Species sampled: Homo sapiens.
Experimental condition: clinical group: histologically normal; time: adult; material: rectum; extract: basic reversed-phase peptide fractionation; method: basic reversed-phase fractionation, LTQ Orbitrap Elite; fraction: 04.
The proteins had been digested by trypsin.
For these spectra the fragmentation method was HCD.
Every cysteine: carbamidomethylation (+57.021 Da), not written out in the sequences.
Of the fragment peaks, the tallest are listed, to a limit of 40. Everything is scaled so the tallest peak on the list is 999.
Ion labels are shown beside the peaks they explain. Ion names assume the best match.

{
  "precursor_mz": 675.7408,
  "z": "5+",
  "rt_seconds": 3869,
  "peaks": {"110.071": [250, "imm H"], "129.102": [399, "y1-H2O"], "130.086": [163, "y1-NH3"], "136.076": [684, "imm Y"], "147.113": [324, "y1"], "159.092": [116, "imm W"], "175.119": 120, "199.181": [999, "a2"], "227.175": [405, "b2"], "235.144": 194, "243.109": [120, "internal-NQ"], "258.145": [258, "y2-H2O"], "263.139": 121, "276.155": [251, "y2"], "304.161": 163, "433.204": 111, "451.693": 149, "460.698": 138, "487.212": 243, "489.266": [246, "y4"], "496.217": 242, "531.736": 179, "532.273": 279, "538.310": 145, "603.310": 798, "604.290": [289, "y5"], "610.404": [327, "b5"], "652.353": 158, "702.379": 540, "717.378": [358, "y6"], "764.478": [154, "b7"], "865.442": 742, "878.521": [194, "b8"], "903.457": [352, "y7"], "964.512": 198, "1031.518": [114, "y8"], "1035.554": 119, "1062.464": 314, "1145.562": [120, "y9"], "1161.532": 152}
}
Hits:
#1 ILLRNPGNQAAYEHFETM(ox)KNQWIDNVEK (90%)
Modifications: oxidation on M18; Chemical formula: C149H228N42O46S; Mass error: +4.8 ppm; Matched intensity: 55%; Bond coverage: 12 of 27; Source protein: Vinculin (VCL, P18206); Protein positions: 681-708; Species: Homo sapiens; Neutral mass: 3373.668 Da
Likely co-fragmented peptide: QGHFYGETAAVYVAVEER, charge 3, m/z 675.99; its peaks: y1 175.12, y2 304.16, y3 433.20, y4 532.27, y5 603.31, y6 702.38, y7 865.44, y8 964.51, b10 1062.46, b11 1161.53